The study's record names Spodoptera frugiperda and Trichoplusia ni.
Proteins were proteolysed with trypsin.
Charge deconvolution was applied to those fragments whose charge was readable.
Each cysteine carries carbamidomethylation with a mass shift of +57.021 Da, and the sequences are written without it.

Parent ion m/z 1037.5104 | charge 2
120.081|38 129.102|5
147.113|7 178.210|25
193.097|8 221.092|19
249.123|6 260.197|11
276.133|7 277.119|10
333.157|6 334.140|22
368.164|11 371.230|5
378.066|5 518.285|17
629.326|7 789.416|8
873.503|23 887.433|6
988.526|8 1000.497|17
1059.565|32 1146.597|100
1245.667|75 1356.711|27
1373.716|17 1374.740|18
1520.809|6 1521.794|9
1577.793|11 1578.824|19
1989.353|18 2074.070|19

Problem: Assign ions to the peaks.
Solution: [(147.113, "y1"), (260.197, "y2"), (518.285, "y4"), (873.503, "y7"), (988.526, "y8"), (1059.565, "y9"), (1146.597, "y10"), (1245.667, "y11"), (1373.716, "y12"), (1520.809, "y13"), (1577.793, "y14"), (789.416, "y14++"), (221.092, "b2"), (368.164, "b3"), (129.102, "y1-H2O"), (371.230, "y3-H2O"), (1356.711, "y12-NH3"), (1000.497, "y17-NH3++"), (193.097, "a2"), (249.123, "internal FE-CO"), (276.133, "internal FQ"), (277.119, "internal FE"), (333.157, "internal GFQ"), (334.140, "internal FEG"), (120.081, "Imm-F")]

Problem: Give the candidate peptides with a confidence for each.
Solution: GYFEGFQVSADNKLEEIK
Posterior probability: 99%